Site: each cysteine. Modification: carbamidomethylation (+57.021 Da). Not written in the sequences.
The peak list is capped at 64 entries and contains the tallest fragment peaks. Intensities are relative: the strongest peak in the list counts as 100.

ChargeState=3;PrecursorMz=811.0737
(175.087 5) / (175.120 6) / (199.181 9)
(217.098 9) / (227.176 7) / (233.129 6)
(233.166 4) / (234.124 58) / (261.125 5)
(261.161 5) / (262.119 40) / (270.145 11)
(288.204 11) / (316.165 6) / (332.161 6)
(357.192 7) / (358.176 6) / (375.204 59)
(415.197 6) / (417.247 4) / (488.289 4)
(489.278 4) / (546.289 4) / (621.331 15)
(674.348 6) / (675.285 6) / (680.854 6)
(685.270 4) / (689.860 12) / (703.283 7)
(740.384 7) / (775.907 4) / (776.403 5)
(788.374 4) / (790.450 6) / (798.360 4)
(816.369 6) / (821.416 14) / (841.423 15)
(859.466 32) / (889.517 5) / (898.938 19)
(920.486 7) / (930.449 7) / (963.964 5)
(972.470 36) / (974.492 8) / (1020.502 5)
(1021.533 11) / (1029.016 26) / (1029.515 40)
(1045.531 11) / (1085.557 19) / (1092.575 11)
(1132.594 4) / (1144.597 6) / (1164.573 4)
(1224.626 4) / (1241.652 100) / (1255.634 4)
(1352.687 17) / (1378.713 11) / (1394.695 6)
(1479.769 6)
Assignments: 175.120 (y_1); 199.181 (internal-LL-28); 227.176 (internal-LL); 233.166 (internal-FL-28); 234.124 (a_2); 261.161 (internal-FL); 262.119 (b_2); 288.204 (y_2); 357.192 (b_3-18); 358.176 (b_3-17); 375.204 (b_3); 417.247 (y_3); 488.289 (b_4); 546.289 (y_4); 621.331 (y_12^2+); 680.854 (y_13-18^2+); 689.860 (y_13^2+); 740.384 (y_14^2+); 775.907 (y_15^2+); 776.403 (y_15^2+ isotope); 841.423 (y_16^2+); 859.466 (y_8); 898.938 (y_17^2+); 963.964 (y_18-17^2+); 972.470 (y_18^2+); 974.492 (y_9); 1020.502 (y_19-17^2+); 1029.016 (y_19^2+); 1029.515 (y_19^2+ isotope); 1045.531 (y_10); 1085.557 (y_20^2+); 1144.597 (y_11); 1224.626 (y_12-17); 1241.652 (y_12); 1378.713 (y_13); 1479.769 (y_14)
Ranked matches:
#1 NFLLFDMATHPVADGGAKEEIR: confident, 99%
Modifications: none
Calculated mass: 2430.2002 Da
Bonds covered: 17 of 21
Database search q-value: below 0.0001
Species: Gibberella zeae
Precursor neutral mass: 2430.199 Da
Order taken from the database: N1-F2, G15-K18

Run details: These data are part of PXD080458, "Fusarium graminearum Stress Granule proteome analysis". The sample under study is from Fusarium graminearum. Conditions of this sample: extract: stress granule-enriched fraction. Digestion: trypsin. Measurements were performed with Q Exactive as the instrument.